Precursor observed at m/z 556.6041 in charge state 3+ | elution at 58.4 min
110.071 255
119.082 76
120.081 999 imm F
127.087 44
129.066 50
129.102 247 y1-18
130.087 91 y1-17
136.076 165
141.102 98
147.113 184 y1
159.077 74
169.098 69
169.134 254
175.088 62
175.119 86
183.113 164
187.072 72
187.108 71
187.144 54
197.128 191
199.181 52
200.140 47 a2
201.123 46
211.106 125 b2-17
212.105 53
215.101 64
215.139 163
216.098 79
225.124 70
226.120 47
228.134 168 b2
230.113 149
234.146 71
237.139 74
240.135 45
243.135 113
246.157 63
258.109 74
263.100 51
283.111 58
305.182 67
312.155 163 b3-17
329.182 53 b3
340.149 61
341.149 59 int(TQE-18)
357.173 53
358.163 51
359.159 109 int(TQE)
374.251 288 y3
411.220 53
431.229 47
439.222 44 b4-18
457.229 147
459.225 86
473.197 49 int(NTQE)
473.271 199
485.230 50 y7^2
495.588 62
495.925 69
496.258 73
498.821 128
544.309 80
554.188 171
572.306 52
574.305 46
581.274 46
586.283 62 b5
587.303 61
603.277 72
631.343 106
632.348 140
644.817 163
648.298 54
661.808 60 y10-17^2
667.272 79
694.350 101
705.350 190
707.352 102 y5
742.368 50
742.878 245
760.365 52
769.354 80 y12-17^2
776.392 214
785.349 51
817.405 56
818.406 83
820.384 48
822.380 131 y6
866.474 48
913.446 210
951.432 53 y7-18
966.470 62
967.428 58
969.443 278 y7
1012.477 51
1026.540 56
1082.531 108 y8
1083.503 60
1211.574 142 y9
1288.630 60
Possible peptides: {"LNTQEIFDDW[+31.9898]ARK": "85%"}
PTMs: dioxidation on W10
Formula: C73H110N20O25
Monoisotopic mass: 1666.7951 Da
Error: -2.8 ppm
Explained intensity: 35%
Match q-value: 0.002
Precursor neutral mass: 1666.790 Da

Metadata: Species listed for the study: Homo sapiens and Mus musculus. Experimental condition: strain: C57BL/6; material: cerebellum; genotype: wild type; extract: whole tissue lysate (8 M urea); method: Orbitrap Exploris 480. The digestion used trypsin. Fragmentation method: HCD.